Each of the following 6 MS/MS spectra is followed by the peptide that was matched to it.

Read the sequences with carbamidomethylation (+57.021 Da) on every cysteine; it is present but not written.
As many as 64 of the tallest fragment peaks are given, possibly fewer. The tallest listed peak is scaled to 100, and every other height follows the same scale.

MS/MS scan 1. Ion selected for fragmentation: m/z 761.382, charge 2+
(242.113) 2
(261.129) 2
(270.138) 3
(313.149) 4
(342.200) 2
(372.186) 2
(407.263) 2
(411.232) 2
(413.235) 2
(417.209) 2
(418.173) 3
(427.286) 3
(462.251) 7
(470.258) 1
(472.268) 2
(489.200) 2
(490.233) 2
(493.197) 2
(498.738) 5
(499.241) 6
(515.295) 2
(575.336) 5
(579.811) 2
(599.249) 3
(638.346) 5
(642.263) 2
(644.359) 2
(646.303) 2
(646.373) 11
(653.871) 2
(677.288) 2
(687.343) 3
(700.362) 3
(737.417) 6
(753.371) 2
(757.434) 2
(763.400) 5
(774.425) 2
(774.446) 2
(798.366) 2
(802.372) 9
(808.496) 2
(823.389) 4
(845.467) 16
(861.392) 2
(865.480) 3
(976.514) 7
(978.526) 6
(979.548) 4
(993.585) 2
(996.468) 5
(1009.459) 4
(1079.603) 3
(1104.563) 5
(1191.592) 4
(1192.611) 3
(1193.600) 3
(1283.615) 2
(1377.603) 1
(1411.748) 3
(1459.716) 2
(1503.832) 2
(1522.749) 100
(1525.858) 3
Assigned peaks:
mz,ion
462.251,y(4)
575.336,y(5) +L
646.373,y(6) +A
774.425,y(7) +Q
845.467,y(8) +A
976.514,y(9) +M
1104.563,y(10) +Q
1191.592,y(11) +S
677.288,b(7)
242.113,b(3)-H2O
313.149,b(4)-H2O
418.173,int(ASQM)
Proposed peptide: GTTASQMAQALSLDK, probability 99%

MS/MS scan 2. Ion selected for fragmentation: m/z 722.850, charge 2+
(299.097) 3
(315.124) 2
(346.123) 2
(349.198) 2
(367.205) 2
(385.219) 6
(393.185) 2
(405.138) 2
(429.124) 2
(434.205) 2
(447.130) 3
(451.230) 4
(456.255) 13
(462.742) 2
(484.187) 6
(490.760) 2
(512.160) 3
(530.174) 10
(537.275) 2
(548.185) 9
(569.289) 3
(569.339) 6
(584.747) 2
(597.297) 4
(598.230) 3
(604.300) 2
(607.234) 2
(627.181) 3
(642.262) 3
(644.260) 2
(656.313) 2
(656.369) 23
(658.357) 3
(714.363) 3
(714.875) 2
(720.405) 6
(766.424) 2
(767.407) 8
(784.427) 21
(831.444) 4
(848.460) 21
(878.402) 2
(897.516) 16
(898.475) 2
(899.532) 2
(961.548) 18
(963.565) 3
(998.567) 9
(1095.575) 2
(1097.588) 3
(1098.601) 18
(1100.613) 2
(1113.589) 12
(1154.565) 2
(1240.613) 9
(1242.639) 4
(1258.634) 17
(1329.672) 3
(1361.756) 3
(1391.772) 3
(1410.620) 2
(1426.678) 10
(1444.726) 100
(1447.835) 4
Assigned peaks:
mz,ion
385.219,y(3) +HTK
456.255,y(4) +A
569.339,y(5) +L
656.369,y(6) +S
784.427,y(7) +Q
897.516,y(8) +L
998.567,y(9) +T
1113.589,y(10) +D
1242.639,y(11) +E
1329.672,y(12) +S
447.130,b(4)
548.185,b(5) +T
367.205,y(3)-H2O
766.424,y(7)-H2O
767.407,y(7)-NH3
1095.575,y(10)-H2O
429.124,b(4)-H2O
530.174,b(5)-H2O
346.123,int(EDT)
Proposed peptide: DSEDTLQSLAHTK, probability 99%

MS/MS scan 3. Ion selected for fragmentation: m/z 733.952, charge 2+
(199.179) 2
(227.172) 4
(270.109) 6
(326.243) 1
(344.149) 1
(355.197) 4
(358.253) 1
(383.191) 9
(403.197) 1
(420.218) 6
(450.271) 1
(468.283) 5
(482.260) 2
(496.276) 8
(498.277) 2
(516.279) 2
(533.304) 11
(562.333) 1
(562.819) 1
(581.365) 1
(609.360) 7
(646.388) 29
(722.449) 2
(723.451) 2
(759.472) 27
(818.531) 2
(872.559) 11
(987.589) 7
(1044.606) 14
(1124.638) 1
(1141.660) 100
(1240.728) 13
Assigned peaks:
mz,ion
420.218,y(4)
533.304,y(5) +L
646.388,y(6) +I
759.472,y(7) +L
872.559,y(8) +L
987.589,y(9) +D
1044.606,y(10) +G
1141.660,y(11) +P
1240.728,y(12) +V
227.172,b(2) +LL
326.243,b(3) +V
403.197,y(4)-NH3
516.279,y(5)-NH3
1124.638,y(11)-NH3
562.333,y(11)-H2O++
562.819,y(11)-NH3++
199.179,a(2)
270.109,int(PGD)
383.191,int(PGDL)
496.276,int(PGDLL)
609.360,int(PGDLLI)
Proposed peptide: LLVPGDLLILTGSR, probability 99%

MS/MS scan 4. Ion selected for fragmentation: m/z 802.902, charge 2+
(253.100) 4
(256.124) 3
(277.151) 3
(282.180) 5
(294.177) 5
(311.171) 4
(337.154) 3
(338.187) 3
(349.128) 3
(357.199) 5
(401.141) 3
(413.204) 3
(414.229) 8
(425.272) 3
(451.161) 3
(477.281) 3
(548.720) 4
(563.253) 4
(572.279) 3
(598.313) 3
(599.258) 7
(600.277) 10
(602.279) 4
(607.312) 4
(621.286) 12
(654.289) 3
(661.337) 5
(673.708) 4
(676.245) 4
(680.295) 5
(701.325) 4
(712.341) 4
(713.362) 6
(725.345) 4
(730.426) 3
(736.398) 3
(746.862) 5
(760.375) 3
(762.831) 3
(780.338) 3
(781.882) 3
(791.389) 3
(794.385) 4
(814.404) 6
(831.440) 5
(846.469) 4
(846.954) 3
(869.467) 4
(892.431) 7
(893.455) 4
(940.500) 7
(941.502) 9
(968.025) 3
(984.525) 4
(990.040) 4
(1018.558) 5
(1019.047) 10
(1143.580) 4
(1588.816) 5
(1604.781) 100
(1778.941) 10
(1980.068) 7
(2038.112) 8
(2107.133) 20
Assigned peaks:
mz,ion
294.177,y(2) +FK
621.286,y(5) +PDD
791.389,y(7) +GL
892.431,y(8) +T
600.277,b(5)
713.362,b(6) +I
814.404,b(7) +T
984.525,b(9) +GL
277.151,y(2)-NH3
572.279,a(5)
794.385,prec-NH3++
1604.781,prec
Proposed peptide: IDSFHITGLPDDFK, probability 90%

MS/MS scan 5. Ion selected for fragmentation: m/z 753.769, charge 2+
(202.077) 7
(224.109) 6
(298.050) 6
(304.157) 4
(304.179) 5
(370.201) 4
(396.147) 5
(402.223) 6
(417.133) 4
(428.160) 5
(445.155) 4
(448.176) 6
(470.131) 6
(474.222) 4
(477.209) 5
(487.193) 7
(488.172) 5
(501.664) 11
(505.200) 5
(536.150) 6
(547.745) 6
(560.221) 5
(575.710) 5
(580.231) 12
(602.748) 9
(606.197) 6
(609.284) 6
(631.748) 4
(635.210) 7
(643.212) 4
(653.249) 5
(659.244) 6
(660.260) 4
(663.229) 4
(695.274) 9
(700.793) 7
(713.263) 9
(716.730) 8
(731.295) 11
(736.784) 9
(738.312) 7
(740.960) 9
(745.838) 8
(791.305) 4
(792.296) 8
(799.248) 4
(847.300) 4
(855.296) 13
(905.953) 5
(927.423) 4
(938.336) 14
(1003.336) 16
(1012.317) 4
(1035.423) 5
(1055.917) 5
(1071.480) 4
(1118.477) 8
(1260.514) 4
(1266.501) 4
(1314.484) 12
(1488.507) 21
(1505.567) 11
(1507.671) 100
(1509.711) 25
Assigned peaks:
mz,ion
304.157,y(2) +ER
580.231,y(4) +EM[+15.9949]
695.274,y(5) +D
855.296,y(6) +C
428.160,y(6)++
501.664,y(7)++ +M[+15.9949]
505.200,b(5)
396.147,y(6)-CH4SO++
716.730,y(11)-NH3++
487.193,b(5)-H2O
488.172,b(5)-NH3
635.210,b(6)-NH3
477.209,a(5)
Proposed peptide: GANDFM[+15.9949]CDEM[+15.9949]ER, probability 90%

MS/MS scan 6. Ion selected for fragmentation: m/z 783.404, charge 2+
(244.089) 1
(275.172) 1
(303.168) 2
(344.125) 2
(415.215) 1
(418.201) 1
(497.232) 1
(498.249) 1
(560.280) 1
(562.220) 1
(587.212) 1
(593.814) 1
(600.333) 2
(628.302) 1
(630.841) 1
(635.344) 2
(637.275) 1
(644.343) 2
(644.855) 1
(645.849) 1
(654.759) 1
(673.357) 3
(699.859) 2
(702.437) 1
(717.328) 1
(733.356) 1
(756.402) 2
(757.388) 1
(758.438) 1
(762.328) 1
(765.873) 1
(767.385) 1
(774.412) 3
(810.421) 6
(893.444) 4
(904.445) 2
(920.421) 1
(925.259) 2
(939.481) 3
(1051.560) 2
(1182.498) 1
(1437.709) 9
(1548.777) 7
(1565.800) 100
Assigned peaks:
mz,ion
560.280,y(4)
673.357,y(5) +L
810.421,y(6) +H
1051.560,y(8) +LQ
1437.709,y(11) +QEE
756.402,b(6)
893.444,b(7) +H
497.232,b(4)-H2O
774.412,prec-H2O++
1565.800,prec
Proposed peptide: KQEELQHLEQQR, probability 90%

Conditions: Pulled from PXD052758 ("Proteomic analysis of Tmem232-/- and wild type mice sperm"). Organism: Mus musculus. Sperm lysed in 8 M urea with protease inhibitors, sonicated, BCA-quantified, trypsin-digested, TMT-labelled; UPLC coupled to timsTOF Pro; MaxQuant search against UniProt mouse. enzyme=trypsin. Spectra from timsTOF Pro. Note that fragments of known charge are reported as if singly charged.